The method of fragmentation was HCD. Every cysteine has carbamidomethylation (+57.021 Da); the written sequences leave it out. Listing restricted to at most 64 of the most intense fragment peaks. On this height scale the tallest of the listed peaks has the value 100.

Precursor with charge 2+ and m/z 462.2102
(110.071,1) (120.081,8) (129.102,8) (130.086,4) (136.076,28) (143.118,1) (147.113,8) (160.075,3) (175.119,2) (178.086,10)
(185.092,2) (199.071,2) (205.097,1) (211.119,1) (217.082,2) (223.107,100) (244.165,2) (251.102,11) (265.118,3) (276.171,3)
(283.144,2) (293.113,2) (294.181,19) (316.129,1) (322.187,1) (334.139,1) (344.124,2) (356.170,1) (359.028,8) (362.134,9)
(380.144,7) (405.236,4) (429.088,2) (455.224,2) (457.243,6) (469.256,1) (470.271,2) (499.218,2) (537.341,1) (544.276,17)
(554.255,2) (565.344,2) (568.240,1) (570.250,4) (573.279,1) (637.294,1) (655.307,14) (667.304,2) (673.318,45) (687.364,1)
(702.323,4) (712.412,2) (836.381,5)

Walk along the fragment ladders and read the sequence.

The precursor at m/z 462.2102 with charge 2+ has a neutral mass of 922.406 Da.

Starting from water plus a proton (19.018), the y series reads from the C-terminus:
y1 147.113: +128.095 = K
y2 294.181: +147.068 = F
y3 457.243: +163.062 = Y
y4 544.276: +87.033 = S
y5 673.318: +129.042 = possibly E
y6 836.381: +163.063 = Y
The whole peptide (MH+) lies 87.03 above the last y ion, matching S

The b series goes from the N-terminus, and its starting value is a proton (1.007):
b2 251.102: +250.095 = a gap that fits S + Y (order open)
b3 380.144: +129.042 = possibly E

That gives SY<gap 129.042>SYFK; these steps do not settle the rest.

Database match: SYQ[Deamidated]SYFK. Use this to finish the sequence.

129.042: Q[Deamidated], 129.043 by calculation
Peptide mass: 922.407 Da (calculated).

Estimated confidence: confident, 99%
Fragment matches: F immonium 120.081 | y1-H2O 129.102 | y1-NH3 130.086 | Y immonium 136.076 | y1 147.113 | internal-Q[Deamidated]S-H2O 199.071 | internal-Q[Deamidated]S 217.082 | a2 223.107 | b2 251.102 | internal-YQ[Deamidated]-CO 265.118 | y2-H2O 276.171 | internal-YQ[Deamidated] 293.113 | y2 294.181 | b3-H2O 362.134 | b3 380.144 | y3 457.243 | y4 544.276 | y5-H2O 655.307 | y5 673.318 | y6 836.381